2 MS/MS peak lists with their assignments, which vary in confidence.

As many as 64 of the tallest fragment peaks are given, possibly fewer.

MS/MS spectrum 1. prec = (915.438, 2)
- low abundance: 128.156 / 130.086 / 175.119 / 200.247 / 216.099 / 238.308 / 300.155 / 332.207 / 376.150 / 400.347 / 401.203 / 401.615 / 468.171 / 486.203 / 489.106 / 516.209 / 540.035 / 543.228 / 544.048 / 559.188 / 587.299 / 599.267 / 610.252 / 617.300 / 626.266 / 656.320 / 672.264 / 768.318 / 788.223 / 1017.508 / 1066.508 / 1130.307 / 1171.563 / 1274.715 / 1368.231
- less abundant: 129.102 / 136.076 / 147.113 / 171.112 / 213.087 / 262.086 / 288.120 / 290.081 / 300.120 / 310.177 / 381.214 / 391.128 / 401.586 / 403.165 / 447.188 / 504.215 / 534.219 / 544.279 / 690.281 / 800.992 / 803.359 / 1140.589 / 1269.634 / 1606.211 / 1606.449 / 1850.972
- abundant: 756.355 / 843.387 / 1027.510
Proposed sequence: LGETC(cam)ELIASPDYAYK
Confidence: 75%
Other candidates: something else [25%]
Matched peaks: 129.102 y1-H2O, 130.086 y1-NH3, 136.076 imm Y, 147.113 y1, 171.112 b2, 213.087 int. PD, 262.086 int. TC(cam), 288.120 int. GET, 290.081 int. C(cam)E, 300.120 int. SPD, 300.155 b3, 310.177 y2, 376.150 int. PDY, 381.214 y3, 391.128 int. ETC(cam), 401.203 b4, 403.165 int. C(cam)EL, 447.188 int. PDYA, 504.215 int. TC(cam)EL, 543.228 b5-H2O, 544.279 y4, 610.252 int. PDYAY, 672.264 b6-H2O, 690.281 b6, 756.355 y6, 803.359 b7, 843.387 y7, 1027.510 y9, 1140.589 y10, 1171.563 b11, 1269.634 y11

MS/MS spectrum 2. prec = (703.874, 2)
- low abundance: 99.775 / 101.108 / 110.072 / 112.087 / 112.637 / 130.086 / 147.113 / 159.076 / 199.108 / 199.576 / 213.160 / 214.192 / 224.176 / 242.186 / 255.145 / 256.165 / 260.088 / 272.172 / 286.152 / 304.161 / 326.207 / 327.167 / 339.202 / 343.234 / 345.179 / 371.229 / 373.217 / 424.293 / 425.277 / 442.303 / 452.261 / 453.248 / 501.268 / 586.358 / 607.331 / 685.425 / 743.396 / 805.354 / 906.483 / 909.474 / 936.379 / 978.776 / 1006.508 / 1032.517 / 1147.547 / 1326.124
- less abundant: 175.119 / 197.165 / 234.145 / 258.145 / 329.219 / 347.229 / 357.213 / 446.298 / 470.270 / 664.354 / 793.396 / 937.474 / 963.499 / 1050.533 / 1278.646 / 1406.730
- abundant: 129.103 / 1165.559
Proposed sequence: KIDSGLEGHPTPR
Confidence: 75%
Other candidates: something else [25%]
Matched peaks: 101.108 a1, 110.072 imm H, 112.087 imm R-NH3, 175.119 y1, 199.108 int. PT, 214.192 a2, 224.176 b2-H2O, 242.186 b2, 255.145 y2-NH3, 258.145 int. SGL, 260.088 int. DSG, 272.172 y2, 329.219 a3, 339.202 b3-H2O, 357.213 b3, 373.217 y3, 452.261 y4-H2O, 453.248 y4-NH3, 470.270 y4, 501.268 b5, 607.331 y5, 664.354 y6, 743.396 b7, 793.396 y7, 906.483 y8, 909.474 a9, 937.474 b9, 963.499 y9, 1032.517 y10-H2O, 1050.533 y10, 1147.547 y11-H2O, 1165.559 y11, 1278.646 y12, 1406.730 parent

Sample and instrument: Species sampled: Schistosoma mansoni. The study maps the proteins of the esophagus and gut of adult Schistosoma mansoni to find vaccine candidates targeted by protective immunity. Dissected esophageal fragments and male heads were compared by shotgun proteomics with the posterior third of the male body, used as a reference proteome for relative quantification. Sample conditions: material: esophageal fragment; time: adult, 45 days after mouse infection. The digestion used trypsin.